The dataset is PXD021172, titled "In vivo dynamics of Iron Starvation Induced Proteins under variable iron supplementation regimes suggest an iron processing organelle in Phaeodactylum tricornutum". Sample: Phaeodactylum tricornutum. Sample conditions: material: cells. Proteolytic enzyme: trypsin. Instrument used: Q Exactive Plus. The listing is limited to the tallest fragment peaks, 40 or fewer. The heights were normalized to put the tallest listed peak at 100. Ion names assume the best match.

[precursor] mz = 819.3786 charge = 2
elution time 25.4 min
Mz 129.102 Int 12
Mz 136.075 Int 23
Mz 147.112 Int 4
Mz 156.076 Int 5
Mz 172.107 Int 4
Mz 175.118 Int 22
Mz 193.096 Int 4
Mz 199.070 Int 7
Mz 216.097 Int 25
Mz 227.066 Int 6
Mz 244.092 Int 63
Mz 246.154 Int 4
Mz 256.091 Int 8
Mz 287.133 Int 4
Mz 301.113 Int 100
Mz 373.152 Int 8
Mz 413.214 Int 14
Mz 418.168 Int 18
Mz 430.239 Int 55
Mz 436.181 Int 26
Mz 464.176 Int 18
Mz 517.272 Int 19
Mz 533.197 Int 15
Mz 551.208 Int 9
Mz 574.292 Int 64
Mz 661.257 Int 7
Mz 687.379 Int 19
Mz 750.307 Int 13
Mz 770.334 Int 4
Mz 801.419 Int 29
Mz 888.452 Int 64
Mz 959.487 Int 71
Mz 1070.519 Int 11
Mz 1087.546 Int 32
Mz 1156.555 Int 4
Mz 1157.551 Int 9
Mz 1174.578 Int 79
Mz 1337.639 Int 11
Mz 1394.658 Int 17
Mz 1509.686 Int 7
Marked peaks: 175.118 (y1), 246.154 (y2), 430.239 (y4), 517.272 (y5), 574.292 (y6), 687.379 (y7), 801.419 (y8), 888.452 (y9), 959.487 (y10), 1087.546 (y11), 1174.578 (y12), 1337.639 (y13), 1394.658 (y14), 1509.686 (y15), 244.092 (b2), 301.113 (b3), 464.176 (b4), 551.208 (b5), 750.307 (b7), 413.214 (y4-NH3), 1070.519 (y11-NH3), 1157.551 (y12-NH3), 533.197 (b5-H2O), 661.257 (b6-H2O), 216.097 (a2), 436.181 (a4), 287.133 (internal SQA), 136.075 (Y immonium)
Best hit: [+57.0215]-ADGYSQASNLGSPSAR (prob. 85%)
Formula: C66H104N22O27
Calculated monoisotopic mass: 1636.7441 Da
Error: -0.9 ppm
Bonds covered: 14 of 15
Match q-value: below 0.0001
Taxon: Phaeodactylum tricornutum
Observed mass: 1636.743 Da
Residues the ladder does not order: P13-S14